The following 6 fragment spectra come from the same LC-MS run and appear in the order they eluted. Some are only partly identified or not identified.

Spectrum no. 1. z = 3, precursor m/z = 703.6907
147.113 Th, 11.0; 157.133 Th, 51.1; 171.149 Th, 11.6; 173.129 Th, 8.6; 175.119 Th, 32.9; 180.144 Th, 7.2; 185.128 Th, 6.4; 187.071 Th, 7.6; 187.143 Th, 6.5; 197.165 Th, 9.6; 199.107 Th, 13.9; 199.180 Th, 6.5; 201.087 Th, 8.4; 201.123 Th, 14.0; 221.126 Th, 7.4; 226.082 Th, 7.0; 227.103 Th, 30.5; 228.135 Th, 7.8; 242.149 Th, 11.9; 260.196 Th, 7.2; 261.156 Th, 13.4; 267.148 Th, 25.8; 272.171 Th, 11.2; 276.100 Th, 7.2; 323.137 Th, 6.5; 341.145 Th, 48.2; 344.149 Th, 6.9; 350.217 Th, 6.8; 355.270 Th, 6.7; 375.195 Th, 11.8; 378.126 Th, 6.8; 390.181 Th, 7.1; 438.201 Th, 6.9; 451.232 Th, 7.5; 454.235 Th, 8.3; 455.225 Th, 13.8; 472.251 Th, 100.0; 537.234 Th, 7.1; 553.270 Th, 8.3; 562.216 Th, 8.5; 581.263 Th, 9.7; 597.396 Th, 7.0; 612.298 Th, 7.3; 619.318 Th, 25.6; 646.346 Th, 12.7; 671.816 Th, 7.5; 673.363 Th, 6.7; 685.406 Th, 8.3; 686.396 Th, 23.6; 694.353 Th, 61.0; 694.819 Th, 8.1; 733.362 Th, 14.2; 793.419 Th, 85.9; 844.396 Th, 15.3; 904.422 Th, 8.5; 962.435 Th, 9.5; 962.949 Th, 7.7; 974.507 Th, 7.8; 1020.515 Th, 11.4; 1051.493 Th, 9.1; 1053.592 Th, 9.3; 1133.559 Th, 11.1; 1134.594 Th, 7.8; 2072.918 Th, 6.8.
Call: SDIQHLVPENLQNFPNNK isolated at M+2
ID confidence: confident
Share of listed intensity explained: 47%
Residues the ladder does not order: S1-H5, P8-N10, L11-Q12
Ion assignments: 147.113 is y1; 261.156 is y2; 323.137 is int PEN-H2O; 341.145 is int PEN; 350.217 is int HLV; 375.195 is y3; 455.225 is y4-NH3; 472.251 is y4; 553.270 is a5; 581.263 is b5; 619.318 is y5; 694.353 is b6; 733.362 is y6; 793.419 is b7; 844.396 is y7-NH3; 974.507 is y8; 1133.559 is b10

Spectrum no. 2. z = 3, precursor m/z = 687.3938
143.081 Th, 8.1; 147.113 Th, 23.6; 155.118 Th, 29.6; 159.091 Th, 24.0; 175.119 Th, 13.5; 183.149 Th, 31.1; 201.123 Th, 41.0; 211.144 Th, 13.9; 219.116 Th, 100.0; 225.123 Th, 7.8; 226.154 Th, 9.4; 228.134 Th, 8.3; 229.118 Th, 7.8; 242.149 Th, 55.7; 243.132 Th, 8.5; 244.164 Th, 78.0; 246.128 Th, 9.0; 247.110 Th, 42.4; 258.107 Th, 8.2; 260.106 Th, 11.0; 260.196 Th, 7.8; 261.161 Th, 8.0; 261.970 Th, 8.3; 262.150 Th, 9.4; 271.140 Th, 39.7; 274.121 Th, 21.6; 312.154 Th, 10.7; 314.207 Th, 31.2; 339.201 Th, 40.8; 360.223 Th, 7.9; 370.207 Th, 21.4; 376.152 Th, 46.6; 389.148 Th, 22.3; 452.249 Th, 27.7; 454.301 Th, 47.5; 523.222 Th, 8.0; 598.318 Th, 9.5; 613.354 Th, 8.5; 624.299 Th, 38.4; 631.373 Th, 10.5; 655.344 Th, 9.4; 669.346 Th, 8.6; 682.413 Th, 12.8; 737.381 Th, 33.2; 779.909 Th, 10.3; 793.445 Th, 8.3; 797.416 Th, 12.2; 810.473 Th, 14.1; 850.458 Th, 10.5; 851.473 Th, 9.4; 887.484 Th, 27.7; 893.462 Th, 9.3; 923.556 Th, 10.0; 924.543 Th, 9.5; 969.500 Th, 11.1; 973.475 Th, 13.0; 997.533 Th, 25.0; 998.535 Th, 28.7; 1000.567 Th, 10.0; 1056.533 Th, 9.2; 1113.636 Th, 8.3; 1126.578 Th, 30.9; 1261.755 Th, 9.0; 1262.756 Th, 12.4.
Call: AAQVVEAGAPLQLQEVPLPK isolated at M+2
ID confidence: confident
Share of listed intensity explained: 31%
Residues the ladder does not order: V5-E6, A7-A9, P10-Q12, E15-V16, P17-L18
Ion assignments: 143.081 is b2; 147.113 is y1; 226.154 is y2-H2O; 244.164 is y2; 258.107 is int EAG; 271.140 is b3; 339.201 is int PLQ; 370.207 is b4; 452.249 is b5-NH3; 454.301 is y4; 598.318 is b6; 631.373 is y11²⁺; 682.413 is y6; 793.445 is y7-NH3; 797.416 is b9; 810.473 is y7; 923.556 is y8; 1261.755 is y11; 1262.756 is y11 isotope

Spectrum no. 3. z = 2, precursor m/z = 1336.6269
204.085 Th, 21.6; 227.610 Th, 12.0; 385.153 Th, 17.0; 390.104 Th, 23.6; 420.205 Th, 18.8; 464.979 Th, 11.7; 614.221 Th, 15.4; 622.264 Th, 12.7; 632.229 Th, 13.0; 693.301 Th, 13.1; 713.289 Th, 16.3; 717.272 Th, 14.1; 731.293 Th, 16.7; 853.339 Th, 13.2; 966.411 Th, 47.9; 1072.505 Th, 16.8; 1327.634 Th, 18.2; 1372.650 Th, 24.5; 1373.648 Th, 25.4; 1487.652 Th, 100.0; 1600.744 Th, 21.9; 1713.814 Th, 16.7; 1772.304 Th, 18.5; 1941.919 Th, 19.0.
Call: EIC(cam)NDVLDLLN(deam)GHLVLC(cam)ASDGESK
ID confidence: fairly confident
Share of listed intensity explained: 85%
Residues the ladder does not order: E1-D5, L7-D8, G12-V15, S19-D20, G21-K24
Ion assignments: 385.153 is b3-H2O; 390.104 is int C(cam)ND; 420.205 is y4; 614.221 is b5-H2O; 622.264 is y6; 632.229 is b5; 693.301 is y7; 713.289 is b6-H2O; 731.293 is b6; 853.339 is y8; 966.411 is y9; 1072.505 is b9; 1327.634 is p-H2O²⁺; 1372.650 is y13; 1373.648 is y13 isotope; 1487.652 is y14; 1600.744 is y15; 1713.814 is y16; 1941.919 is y18

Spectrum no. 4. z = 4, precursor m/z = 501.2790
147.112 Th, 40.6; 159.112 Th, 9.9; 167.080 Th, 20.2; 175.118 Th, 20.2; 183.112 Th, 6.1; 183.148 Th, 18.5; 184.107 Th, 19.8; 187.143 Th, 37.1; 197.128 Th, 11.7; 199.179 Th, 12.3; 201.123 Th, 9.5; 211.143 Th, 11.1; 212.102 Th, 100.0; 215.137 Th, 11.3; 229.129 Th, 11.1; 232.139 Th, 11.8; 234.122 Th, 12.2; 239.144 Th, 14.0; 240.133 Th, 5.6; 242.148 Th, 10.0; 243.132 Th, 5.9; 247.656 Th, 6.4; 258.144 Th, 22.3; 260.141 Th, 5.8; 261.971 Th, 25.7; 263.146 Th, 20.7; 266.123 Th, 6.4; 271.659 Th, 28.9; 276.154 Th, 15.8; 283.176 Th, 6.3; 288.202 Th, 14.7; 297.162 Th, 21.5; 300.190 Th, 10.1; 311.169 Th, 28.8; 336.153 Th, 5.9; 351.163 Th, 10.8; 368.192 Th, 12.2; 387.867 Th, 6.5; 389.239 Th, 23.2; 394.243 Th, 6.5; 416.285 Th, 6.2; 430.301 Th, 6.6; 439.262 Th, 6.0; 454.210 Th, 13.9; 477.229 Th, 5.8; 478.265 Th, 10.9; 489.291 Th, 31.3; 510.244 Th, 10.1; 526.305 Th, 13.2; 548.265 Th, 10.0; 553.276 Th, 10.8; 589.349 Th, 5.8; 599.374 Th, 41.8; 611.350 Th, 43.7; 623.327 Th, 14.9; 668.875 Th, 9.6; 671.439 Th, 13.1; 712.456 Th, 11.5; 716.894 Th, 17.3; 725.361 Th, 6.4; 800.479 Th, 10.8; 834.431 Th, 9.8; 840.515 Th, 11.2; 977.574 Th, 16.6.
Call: GKGGVVVNLASVAGLMAGEGSK isolated at M+1
ID confidence: doubtful
Ion assignments: 147.112 is y1; 266.123 is y6-NH3²⁺; 439.262 is b10-H2O²⁺; 477.229 is y5; 548.265 is y6

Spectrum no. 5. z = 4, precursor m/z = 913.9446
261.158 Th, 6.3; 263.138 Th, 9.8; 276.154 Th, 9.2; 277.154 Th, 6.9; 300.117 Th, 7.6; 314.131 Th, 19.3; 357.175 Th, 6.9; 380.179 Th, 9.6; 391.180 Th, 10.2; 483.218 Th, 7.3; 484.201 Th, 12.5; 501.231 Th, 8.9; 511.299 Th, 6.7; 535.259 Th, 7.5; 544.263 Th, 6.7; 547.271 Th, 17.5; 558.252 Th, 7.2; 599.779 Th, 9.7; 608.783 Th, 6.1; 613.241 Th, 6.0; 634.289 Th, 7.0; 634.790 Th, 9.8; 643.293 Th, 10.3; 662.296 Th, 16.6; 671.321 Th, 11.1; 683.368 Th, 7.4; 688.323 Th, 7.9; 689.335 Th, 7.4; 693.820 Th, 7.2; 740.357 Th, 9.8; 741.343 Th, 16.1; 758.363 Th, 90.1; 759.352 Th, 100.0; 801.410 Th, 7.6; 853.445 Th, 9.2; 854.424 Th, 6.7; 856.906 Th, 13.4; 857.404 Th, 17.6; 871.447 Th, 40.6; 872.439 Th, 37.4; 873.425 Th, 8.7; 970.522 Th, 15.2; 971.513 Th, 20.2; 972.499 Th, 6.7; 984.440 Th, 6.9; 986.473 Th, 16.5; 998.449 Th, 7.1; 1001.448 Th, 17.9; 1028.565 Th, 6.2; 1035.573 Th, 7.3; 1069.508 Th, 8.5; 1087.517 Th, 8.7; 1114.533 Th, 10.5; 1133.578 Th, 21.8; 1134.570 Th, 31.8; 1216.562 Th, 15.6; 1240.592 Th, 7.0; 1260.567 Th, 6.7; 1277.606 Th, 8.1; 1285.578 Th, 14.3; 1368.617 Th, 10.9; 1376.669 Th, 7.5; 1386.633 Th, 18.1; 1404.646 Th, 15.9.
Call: IFIHC(cam)SIDTESTPDTPFSLNEIYVLPN(deam)GVDEK isolated at M+1
ID confidence: fairly confident
Share of listed intensity explained: 74%
Residues the ladder does not order: I1-F2, I3-H4, S11-T12, P13-N20, E21-I22, G28-V29, E31-K32
Ion assignments: 261.158 is b2; 263.138 is int YV; 276.154 is y2; 277.154 is int IY; 314.131 is int TPD; 357.175 is int LNE; 380.179 is y7²⁺; 391.180 is y3; 484.201 is int PN(deam)GVD; 511.299 is b4; 535.259 is b9-H2O²⁺; 544.263 is b9²⁺; 547.271 is y5; 558.252 is int PDTPF; 599.779 is b10-H2O²⁺; 608.783 is b10²⁺; 613.241 is int PN(deam)GVDE; 643.293 is b11-H2O²⁺; 662.296 is y6; 671.321 is b5; 688.323 is int PFSLNE; 693.820 is b12-H2O²⁺; 740.357 is b6-H2O; 741.343 is y7-H2O; 758.363 is b6; 759.352 is y7; 853.445 is b7-H2O; 854.424 is y8-H2O; 871.447 is b7; 872.439 is y8; 971.513 is y9; 986.473 is b8; 1069.508 is b9-H2O; 1087.517 is b9; 1134.570 is y10; 1216.562 is b10; 1285.578 is b11-H2O; 1376.669 is y12; 1386.633 is b12-H2O; 1404.646 is b12

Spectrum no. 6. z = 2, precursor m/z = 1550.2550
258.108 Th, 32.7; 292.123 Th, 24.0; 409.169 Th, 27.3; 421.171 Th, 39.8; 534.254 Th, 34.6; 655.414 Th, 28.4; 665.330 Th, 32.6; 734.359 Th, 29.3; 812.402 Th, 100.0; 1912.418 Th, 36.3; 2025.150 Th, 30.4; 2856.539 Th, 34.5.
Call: DAAYLVNMDDPEVLEVWNLVFTQFNR isolated at M+1
ID confidence: tentative
Ion assignments: 258.108 is b3; 421.171 is b4; 534.254 is b5; 665.330 is y5; 812.402 is y6

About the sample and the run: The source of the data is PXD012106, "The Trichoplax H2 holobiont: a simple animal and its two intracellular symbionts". Source organism: Trichoplax sp. H2. Recorded for this sample: material: whole animals. The digestion used trypsin. Fragmentation by HCD; spectra measured on Q Exactive.